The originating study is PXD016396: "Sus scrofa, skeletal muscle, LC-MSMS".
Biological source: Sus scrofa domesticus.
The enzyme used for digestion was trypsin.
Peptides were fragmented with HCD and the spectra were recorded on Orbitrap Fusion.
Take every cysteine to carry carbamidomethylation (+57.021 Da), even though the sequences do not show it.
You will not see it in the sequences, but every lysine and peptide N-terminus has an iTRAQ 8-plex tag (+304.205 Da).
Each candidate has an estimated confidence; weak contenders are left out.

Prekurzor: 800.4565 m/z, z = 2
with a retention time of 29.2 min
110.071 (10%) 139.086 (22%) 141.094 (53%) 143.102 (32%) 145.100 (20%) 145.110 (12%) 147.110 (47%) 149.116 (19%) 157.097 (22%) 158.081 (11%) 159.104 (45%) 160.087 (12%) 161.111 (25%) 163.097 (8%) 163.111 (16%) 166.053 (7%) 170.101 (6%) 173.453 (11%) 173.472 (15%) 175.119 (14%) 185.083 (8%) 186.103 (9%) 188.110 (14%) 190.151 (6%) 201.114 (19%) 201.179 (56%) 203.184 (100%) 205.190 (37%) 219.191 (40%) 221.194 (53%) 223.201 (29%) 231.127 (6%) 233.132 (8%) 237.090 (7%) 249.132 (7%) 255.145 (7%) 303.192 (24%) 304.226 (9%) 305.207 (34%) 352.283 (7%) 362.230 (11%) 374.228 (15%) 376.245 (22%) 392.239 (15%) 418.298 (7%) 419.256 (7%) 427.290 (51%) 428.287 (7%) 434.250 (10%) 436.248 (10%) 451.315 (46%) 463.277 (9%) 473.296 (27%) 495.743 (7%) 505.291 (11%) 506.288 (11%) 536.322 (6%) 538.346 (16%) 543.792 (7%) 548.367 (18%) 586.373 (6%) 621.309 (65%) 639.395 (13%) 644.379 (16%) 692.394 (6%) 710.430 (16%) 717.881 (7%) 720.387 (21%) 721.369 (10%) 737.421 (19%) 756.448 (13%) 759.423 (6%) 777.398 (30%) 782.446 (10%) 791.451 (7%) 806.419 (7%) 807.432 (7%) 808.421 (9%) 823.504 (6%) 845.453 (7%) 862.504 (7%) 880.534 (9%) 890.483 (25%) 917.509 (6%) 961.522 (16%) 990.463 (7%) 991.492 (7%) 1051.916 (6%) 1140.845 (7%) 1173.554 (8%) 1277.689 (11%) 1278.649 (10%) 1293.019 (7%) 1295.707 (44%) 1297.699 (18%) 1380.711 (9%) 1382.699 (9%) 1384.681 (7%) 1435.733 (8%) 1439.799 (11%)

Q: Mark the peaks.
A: 451.32 y1; 538.35 y2; 639.40 y3; 710.43 y4; 823.50 y5; 880.53 y6; 392.24 b1; 506.29 b2; 621.31 b3; 777.40 b5; 890.48 b6; 961.52 b7; 791.45 prec-H2O²⁺

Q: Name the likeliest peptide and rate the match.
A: SNDVGIATSK - near certain, 99%